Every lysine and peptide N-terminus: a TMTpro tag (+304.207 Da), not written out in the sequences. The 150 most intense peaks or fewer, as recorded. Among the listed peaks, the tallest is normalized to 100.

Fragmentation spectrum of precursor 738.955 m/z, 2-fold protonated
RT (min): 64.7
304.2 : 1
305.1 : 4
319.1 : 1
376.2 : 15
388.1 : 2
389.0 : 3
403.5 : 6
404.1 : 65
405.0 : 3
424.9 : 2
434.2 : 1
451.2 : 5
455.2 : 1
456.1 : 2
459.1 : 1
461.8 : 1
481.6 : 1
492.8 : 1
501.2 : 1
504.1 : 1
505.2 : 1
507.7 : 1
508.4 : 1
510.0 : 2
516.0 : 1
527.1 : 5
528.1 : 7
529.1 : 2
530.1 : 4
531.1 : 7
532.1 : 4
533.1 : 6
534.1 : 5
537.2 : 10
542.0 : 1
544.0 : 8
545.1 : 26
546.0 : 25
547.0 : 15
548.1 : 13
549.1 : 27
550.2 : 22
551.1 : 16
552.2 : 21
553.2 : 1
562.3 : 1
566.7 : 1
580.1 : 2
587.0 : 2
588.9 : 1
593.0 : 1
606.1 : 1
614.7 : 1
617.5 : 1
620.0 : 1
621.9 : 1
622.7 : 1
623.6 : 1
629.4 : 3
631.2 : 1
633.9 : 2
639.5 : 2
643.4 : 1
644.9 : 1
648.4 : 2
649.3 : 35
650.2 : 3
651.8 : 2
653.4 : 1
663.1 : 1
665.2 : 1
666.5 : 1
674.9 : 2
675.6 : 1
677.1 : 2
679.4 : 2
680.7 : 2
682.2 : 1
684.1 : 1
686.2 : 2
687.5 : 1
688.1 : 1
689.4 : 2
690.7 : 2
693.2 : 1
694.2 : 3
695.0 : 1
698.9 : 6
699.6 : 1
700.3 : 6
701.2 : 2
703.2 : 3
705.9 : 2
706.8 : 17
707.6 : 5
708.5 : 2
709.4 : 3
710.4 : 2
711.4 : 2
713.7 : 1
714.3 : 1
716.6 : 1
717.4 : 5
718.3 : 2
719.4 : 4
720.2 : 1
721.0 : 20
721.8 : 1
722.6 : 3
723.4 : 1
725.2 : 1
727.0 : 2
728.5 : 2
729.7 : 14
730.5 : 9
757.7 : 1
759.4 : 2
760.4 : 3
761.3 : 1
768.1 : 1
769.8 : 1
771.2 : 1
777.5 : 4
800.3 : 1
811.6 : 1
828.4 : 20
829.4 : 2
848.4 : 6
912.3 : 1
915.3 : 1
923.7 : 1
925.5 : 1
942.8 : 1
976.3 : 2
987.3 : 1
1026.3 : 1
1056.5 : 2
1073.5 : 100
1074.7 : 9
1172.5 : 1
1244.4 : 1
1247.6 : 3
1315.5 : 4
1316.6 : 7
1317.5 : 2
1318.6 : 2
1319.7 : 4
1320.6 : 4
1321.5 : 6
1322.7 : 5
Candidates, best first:
1) VPQAQPTK, very high, 99%
Elemental formula: C54[13C]14H115N13[15N]4O18 | Calculated monoisotopic mass: 1475.8957 Da | Matched intensity: 43% | Bonds covered: 6 of 7 | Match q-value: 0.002 | Source protein: Double-stranded RNA-binding protein Staufen homolog 1 (STAU1, O95793) | Location: 356-363 | Organism: Homo sapiens | Observed mass: 1475.895 Da | Order taken from the database: P2-Q3
Annotated peaks: 451.2 = y1, 552.2 = y2, 649.3 = y3, 777.5 = y4, 848.4 = y5, 1073.5 = y7, 537.2 = y7^2, 404.1 = b1, 629.4 = b3, 700.3 = b4, 828.4 = b5, 759.4 = y4-18, 760.4 = y4-17, 376.2 = a1, 729.7 = p-18^2, 405.0 = b1 M+1, 553.2 = y2 M+1, 650.2 = y3 M+1, 701.2 = b4 M+1, 761.3 = y4-17 M+1, 829.4 = b5 M+1, 1074.7 = y7 M+1

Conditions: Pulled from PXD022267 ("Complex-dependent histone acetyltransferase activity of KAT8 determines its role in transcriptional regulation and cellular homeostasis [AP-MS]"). The sample was obtained from Homo sapiens. Sample details: strain: THP-1; material: cells, anti-FLAG immunoprecipitate; treatment: anti-FLAG pull-down; mixed bait: parental, FLAG-KANSL2, FLAG-KANSL3, FLAG-KAT8. Digestion enzyme: trypsin. Instrument: Orbitrap Fusion Lumos; fragmentation: CID. Fragment tolerance: 0.5 m/z.